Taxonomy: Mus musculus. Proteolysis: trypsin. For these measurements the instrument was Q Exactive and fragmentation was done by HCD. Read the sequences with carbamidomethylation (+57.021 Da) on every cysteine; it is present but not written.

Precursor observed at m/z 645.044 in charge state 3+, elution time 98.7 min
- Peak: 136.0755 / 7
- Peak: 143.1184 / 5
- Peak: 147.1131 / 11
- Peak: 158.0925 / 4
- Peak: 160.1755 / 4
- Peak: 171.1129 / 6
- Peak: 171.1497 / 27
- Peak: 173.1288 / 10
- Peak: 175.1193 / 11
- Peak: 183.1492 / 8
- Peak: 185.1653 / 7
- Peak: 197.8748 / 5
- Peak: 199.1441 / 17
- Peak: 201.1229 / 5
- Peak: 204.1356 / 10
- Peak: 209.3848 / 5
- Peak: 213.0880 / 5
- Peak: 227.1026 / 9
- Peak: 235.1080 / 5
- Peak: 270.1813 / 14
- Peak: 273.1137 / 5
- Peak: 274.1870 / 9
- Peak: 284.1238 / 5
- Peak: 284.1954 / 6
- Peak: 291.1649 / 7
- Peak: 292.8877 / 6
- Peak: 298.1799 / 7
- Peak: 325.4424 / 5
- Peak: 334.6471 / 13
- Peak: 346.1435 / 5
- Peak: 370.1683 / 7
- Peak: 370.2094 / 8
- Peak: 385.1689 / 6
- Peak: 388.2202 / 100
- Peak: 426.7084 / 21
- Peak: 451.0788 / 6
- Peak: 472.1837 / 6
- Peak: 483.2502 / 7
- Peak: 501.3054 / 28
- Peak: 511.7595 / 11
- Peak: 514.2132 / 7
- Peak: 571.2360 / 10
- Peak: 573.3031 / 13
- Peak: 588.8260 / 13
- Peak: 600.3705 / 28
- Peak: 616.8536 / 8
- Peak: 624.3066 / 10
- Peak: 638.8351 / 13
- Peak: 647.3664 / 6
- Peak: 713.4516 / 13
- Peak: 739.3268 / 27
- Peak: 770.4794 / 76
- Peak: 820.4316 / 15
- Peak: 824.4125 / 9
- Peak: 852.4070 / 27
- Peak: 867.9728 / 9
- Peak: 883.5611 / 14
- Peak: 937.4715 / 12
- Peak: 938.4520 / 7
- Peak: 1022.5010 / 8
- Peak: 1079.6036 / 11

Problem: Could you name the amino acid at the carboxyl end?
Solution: Lysine, i.e. K.

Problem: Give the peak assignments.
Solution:
mz,ion
143.1184,internal LG-28
147.1131,y1
171.1129,internal LG
171.1497,a2
199.1441,b2
204.1356,y2
227.1026,internal PE
270.1813,internal GLV
284.1238,internal PEG
284.1954,internal LLG
291.1649,y3
370.2094,y4-18
385.1689,internal PEGT
388.2202,y4
501.3054,y5
514.2132,internal PEGTE
571.2360,internal PEGTEG
600.3705,y6
713.4516,y7
770.4794,y8
867.9728,y18^2
883.5611,y9
937.4715,b10

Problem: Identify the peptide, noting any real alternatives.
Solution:
1) VVPEGTEGPALLGLVLPSGK	99%

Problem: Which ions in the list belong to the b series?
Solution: b2 and b10.

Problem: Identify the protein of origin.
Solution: Erythrocyte membrane protein band 4.1 like 1 (Epb41l1, E9PV14), residues 1045 to 1064.